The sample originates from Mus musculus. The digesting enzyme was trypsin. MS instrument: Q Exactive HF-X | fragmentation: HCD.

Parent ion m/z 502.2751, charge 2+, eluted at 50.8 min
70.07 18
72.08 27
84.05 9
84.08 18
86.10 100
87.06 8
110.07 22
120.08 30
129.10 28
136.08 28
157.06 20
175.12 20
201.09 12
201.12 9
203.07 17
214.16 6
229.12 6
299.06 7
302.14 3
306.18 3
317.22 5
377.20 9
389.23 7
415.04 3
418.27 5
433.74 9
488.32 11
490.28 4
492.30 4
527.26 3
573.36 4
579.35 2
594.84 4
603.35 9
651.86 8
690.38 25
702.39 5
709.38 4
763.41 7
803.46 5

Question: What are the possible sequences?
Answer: EAISDSLLR
Confidence: 99%

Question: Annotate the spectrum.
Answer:
175.12: y_1
488.32: y_4
603.35: y_5
690.38: y_6
803.46: y_7
201.09: b_2
84.05: imm. E-H2O
86.10: imm. L/I

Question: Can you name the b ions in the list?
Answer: b2.